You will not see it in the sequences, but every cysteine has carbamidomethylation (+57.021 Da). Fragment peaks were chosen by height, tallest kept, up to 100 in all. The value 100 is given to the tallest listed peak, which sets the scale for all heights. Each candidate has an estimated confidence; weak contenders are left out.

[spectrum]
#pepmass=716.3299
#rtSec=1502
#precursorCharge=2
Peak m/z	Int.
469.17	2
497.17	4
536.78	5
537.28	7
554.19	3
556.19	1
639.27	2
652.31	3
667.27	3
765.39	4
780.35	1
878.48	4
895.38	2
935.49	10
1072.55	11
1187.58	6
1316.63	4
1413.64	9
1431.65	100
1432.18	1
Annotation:
m/z 537.28: y4
m/z 652.31: y5 +D
m/z 765.39: y6 +L
m/z 878.48: y7 +I
m/z 935.49: y8 +G
m/z 1072.55: y9 +H
m/z 536.78: y9^2
m/z 1187.58: y10 +D
m/z 1316.63: y11 +E
m/z 497.17: b4
m/z 554.19: b5 +G
m/z 667.27: b6 +I
m/z 780.35: b7 +L
m/z 895.38: b8 +D
m/z 639.27: a6
m/z 1431.65: parent
Best match: DEDHGILDQFSR
ID confidence: 99%
Mods: none | Formula: C60H90N18O23 | Calculated mass: 1430.6426 Da | Precursor mass error: +1.8 ppm | Backbone bonds with an ion: 8 of 11 | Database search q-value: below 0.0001 | From protein: PALM2-AKAP2 fusion protein (Pakap, O54931) | Protein's organism: Mus musculus | Precursor neutral mass: 1430.645 Da

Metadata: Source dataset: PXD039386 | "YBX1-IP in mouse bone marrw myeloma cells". The material is from Mus musculus. Sample conditions: material: bone marrow myeloma cells; treatment: immunoprecipitation with anti-YBX1 antibody; extract: YBX1 immunoprecipitate, in-gel trypsin digest. Proteins were digested with trypsin. Instrument: Q Exactive HF, CID.